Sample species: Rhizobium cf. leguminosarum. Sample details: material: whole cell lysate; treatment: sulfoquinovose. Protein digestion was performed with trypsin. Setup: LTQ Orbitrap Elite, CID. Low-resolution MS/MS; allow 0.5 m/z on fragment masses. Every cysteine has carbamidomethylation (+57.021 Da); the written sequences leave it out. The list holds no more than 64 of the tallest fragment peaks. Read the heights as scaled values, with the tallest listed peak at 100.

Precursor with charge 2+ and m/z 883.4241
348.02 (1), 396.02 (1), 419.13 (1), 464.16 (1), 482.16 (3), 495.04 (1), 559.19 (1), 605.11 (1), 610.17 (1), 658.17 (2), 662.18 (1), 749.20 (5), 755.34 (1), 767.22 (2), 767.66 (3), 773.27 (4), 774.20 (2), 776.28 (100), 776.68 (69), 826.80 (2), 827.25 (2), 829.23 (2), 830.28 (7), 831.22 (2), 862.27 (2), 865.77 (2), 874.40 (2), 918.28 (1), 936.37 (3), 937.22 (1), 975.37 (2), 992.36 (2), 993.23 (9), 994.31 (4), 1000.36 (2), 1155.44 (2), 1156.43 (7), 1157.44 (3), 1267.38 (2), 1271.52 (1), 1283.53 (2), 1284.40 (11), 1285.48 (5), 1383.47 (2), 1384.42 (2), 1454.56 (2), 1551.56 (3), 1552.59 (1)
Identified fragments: y4 348.02, y6 658.17, y8 830.28, y9 993.23, y10 1156.43, y11 1284.40, y12 1383.47, y14 1551.56, y14++ 776.28, b5 482.16, b8 936.37, y11-NH3 1267.38, y14-H2O++ 767.22, b5-H2O 464.16, y8 iso1 831.22, b8 iso1 937.22, y9 iso1 994.31, y10 iso1 1157.44, y11 iso1 1285.48, y12 iso1 1384.42, y14 iso1 1552.59
Sequence: ITPAVQYYGN(+0.98)YFGGSK (likely, 75%)